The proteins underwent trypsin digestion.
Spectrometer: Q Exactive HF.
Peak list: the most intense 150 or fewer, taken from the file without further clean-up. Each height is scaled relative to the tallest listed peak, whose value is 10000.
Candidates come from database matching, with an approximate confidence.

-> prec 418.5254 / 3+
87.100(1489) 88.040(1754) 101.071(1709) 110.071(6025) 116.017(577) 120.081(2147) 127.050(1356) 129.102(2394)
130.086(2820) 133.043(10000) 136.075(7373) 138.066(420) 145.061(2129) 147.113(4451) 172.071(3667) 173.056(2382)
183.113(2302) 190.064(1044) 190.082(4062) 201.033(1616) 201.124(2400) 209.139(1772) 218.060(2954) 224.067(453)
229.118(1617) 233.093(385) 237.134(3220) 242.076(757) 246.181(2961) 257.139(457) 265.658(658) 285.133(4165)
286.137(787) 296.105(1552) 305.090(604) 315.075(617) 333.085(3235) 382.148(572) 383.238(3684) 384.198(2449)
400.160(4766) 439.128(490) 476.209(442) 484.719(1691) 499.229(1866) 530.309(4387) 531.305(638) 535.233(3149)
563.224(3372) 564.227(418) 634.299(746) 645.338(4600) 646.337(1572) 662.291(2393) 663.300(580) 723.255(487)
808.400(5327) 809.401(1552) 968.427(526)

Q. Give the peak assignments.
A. 147.113 = y(1) +K; 246.181 = y(2) +V; 383.238 = y(3) +H; 530.309 = y(4) +F; 265.658 = y(4)++; 645.338 = y(5) +D; 808.400 = y(6) +Y; 968.427 = y(7) +C[+57.0215]; 484.719 = y(7)++; 229.118 = b(2) +ID; 129.102 = y(1)-H2O; 130.086 = y(1)-NH3; 476.209 = y(7)-NH3++; 201.124 = a(2); 333.085 = internal DGC[+57.0215]; 400.160 = internal DFH; 439.128 = internal C[+57.0215]YD; 499.229 = internal DFHV; 563.224 = internal YDFH; 88.040 = imm D; 110.071 = imm H; 120.081 = imm F; 133.043 = imm C(cam); 136.075 = imm Y; 564.227 = internal YDFH 13C; 646.337 = y(5) 13C; 809.401 = y(6) 13C

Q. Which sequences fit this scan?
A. IDGC[+57.0215]YDFHVK
Confidence: 0.99

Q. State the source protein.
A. Alpha-2-macroglobulin (DPMN_107739, A0A9D4K7I7), residues 317 to 326.

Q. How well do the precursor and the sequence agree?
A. Calc. m/z 418.5255, error -0.2 ppm.

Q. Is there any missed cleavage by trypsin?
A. No missed sites.